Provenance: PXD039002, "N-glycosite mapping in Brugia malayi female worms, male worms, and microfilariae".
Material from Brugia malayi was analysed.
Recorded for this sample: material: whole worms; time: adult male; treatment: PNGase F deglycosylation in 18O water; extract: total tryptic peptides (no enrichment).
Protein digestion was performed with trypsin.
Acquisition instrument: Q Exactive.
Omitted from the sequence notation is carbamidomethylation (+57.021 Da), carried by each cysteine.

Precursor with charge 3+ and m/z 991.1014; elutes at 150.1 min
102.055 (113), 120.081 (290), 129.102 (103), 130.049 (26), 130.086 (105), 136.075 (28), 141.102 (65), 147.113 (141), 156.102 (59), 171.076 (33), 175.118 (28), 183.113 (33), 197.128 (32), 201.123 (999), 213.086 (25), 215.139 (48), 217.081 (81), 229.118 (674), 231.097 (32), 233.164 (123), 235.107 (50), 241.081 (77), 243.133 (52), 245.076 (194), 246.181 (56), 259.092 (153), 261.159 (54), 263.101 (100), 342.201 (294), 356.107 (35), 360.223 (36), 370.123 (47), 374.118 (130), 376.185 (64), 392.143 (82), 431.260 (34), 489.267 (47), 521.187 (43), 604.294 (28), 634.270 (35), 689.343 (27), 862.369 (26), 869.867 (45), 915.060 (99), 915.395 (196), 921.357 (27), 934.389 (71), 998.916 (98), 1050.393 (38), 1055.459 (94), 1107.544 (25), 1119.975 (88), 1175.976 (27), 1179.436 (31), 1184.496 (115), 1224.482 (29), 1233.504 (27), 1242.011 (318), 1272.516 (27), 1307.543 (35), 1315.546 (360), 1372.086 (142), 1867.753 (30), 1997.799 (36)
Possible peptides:
1) DILFDEEIEEEEEEDRFDEEANVK (confident, 99%)
Theoretical neutral mass: 2970.2778 Da
Mass error: +1.5 ppm
Intensity explained: 90%
Backbone bonds with an ion: 15 of 23
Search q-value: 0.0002
Protein match: Bm4089, isoform d (Bm4089, A0A4E9F495)
Protein's organism: Brugia malayi
Observed mass: 2970.282 Da
Residues the ladder does not order: D1-I2, E11-D15, R16-D18
Ion assignments:
147.11	y1
246.18	y2
360.22	y3
431.26	y4
689.34	y6
1107.54	y9
869.87	y14++
1867.75	y15
934.39	y15++
998.92	y16++
1055.46	y17++
1119.98	y18++
1184.50	y19++
1242.01	y20++
1315.55	y21++
1372.09	y22++
915.06	y22+++
229.12	b2
342.20	b3
489.27	b4
604.29	b5
862.37	b7
129.10	y1-H2O
130.09	y1-NH3
1175.98	y19-NH3++
1233.50	y20-NH3++
201.12	a2
215.14	int EI-CO
217.08	int DE-CO
231.10	int EE-CO
233.16	int LF-CO
235.11	int FD-CO
241.08	int EE-H2O
243.13	int EI
245.08	int DE
259.09	int EE
261.16	int LF
263.10	int FD
356.11	int DEE-H2O
374.12	int DEE
376.19	int LFD
392.14	int FDE
521.19	int FDEE
102.06	immonium E
120.08	immonium F
915.40	y22+++ iso1